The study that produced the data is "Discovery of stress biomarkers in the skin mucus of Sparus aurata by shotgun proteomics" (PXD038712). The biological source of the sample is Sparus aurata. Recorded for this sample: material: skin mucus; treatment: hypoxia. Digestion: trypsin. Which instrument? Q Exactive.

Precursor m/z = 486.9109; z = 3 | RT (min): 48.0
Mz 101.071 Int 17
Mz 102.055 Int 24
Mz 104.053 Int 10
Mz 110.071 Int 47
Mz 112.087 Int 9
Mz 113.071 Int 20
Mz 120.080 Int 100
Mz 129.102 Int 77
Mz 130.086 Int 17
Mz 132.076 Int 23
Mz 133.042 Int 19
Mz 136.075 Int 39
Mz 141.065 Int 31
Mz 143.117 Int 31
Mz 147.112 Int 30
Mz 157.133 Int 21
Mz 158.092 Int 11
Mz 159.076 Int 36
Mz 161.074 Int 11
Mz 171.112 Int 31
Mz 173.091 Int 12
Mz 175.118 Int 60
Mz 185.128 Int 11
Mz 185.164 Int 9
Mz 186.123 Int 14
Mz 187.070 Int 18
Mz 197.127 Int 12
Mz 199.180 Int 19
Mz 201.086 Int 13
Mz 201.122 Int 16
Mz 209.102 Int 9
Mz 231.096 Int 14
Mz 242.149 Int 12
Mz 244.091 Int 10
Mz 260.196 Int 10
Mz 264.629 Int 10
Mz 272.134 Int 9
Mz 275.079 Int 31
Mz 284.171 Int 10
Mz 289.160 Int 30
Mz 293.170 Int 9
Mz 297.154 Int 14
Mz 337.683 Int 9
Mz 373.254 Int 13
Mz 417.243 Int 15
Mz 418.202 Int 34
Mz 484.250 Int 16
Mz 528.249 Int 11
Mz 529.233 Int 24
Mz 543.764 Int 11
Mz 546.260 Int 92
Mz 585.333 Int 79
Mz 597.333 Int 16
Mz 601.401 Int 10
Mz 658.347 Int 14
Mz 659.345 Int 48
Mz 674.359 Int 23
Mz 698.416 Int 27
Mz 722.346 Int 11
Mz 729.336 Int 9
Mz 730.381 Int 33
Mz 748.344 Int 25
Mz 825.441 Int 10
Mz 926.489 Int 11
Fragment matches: [(175.118, "y1 +R"), (289.160, "y2 +N"), (418.202, "y3 +E"), (546.260, "y4 +Q"), (659.345, "y5 +I"), (730.381, "y6 +A"), (171.112, "b2 +VA"), (729.336, "b8"), (158.092, "y1-NH3"), (272.134, "y2-NH3"), (528.249, "y4-H2O"), (529.233, "y4-NH3"), (264.629, "y4-H2O 2+"), (143.117, "a2"), (242.149, "int(ALG)"), (101.071, "imm(Q)"), (102.055, "imm(E)"), (112.087, "imm(R-NH3)")]
Shortlist:
1) VALGDDSAAIQENR (0.99)
Chemical formula: C59H99N19O24
Calculated mass: 1457.7110 Da
Precursor mass error: -0.1 ppm
Cleavages seen: 7 of 13
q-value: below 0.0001
Taxon: Sparus aurata
Measured neutral mass: 1457.711 Da